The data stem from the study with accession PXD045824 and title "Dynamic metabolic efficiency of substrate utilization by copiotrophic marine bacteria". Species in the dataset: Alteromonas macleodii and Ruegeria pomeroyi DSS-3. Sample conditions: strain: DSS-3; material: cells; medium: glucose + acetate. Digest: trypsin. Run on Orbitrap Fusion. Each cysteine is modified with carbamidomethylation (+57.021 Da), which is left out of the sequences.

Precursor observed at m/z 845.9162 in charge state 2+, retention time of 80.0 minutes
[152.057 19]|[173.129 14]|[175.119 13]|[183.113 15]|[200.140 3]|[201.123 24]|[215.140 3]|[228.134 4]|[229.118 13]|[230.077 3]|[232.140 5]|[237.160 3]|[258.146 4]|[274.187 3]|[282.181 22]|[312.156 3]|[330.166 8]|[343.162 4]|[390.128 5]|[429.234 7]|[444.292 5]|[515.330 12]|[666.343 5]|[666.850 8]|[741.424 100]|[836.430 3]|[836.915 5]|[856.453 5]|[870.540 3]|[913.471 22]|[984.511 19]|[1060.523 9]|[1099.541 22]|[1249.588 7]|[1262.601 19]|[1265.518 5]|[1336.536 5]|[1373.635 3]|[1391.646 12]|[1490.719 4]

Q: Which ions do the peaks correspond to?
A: 175.119 y1 +R | 274.187 y2 +V | 444.292 y4 +GI | 515.330 y5 +A | 741.424 y7 +PE | 856.453 y8 +D | 913.471 y9 +G | 984.511 y10 +A | 1099.541 y11 +D | 1262.601 y12 +Y | 1391.646 y13 +E | 1490.719 y14 +V | 201.123 b2 +VT | 429.234 b4 +VE | 1373.635 y13-18 | 183.113 b2-18 | 282.181 b3-18 | 173.129 a2 | 836.915 parent-18^2 | 229.118 int(VE) | 312.156 int(TVE-18) | 330.166 int(TVE)

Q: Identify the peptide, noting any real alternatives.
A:
* VTVEYDAGDPEAGIVR | 99%

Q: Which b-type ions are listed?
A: b2 and b4.

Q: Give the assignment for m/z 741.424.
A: m/z 741.424 = y7; the last 7 residues (PEAGIVR), charge 1+.

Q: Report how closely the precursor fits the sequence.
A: That is an error of -1.9 ppm, since the calculated m/z is 845.9178.

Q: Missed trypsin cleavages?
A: No site was missed.